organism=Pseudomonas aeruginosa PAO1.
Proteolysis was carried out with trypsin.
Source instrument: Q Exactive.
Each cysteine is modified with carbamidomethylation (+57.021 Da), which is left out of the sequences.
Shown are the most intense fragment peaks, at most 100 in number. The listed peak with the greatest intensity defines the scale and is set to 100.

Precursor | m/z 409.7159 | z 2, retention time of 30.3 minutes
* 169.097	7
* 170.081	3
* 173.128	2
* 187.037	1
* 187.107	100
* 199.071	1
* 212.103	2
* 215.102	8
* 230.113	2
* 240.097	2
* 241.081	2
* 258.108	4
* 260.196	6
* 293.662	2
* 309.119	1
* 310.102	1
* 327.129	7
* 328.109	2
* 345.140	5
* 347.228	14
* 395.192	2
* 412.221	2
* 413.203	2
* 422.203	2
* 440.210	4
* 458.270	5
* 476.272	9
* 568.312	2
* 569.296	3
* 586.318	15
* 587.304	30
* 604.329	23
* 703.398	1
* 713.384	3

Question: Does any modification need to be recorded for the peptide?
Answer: No, none.

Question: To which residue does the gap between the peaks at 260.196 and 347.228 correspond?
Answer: Taking the difference yields 87.032, in agreement with serine (S), residue mass 87.032.

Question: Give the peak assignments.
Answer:
- y2, 260.196
- y3, 347.228
- y4, 476.272
- y5, 604.329
- y6, 703.398
- b2, 215.102
- y5-H2O, 586.318
- y5-NH3, 587.304
- y5-H2O++, 293.662
- a2, 187.107
- int. QE-CO, 230.113
- int. QE-H2O, 240.097
- int. QE, 258.108
- int. QES-H2O, 327.129
- int. QES, 345.140

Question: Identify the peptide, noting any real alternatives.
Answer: DVQESLK [0.99]

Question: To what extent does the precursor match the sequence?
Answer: Theoretical m/z 409.7164; mass error -1.1 ppm.

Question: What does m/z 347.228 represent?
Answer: You are looking at y3 at m/z 347.228, which corresponds to the last 3 residues (SLK), charge 1+.